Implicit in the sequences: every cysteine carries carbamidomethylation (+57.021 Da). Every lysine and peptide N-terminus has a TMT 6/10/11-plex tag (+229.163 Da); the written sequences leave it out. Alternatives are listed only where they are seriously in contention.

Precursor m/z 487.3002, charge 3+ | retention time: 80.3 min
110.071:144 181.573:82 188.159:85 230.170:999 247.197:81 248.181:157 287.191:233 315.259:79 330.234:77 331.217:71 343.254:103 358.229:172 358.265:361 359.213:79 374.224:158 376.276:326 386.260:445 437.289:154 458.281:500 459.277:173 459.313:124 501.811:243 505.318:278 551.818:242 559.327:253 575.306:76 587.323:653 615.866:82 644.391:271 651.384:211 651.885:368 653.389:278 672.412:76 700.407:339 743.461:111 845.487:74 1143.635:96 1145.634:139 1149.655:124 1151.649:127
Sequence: LDELVREK 99%
Modified residues: only the fixed ones | Formula: C59[13C]8H116N14[15N]2O19 | Monoisotopic mass: 1458.8812 Da | Precursor error: -1.6 ppm | Explained intensity: 56% | Cleavages seen: 7 of 7 | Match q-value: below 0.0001 | Source protein: GRIP and coiled-coil domain-containing protein 2 (Gcc2, Q8CHG3) | Residues: 647-654 | Organism: Mus musculus
Fragment annotation: cleaved tag at 230.170, a(1) at 315.259, y(3)(2+) at 331.217, b(1) at 343.254, y(1)-H2O at 358.265, y(1) at 376.276, y(5)(2+) at 437.289, b(2) at 458.281, y(6)(2+) at 501.811, y(2) at 505.318, y(7)(2+) at 559.327, b(3) at 587.323, y(3)-NH3 at 644.391, a(4) at 672.412, b(4) at 700.407, y(4)-NH3 at 743.461

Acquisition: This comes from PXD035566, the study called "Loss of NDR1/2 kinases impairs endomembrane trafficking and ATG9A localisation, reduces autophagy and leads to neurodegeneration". The origin of the sample is Mus musculus. For digestion, trypsin was used. Instrument: Orbitrap Eclipse, HCD.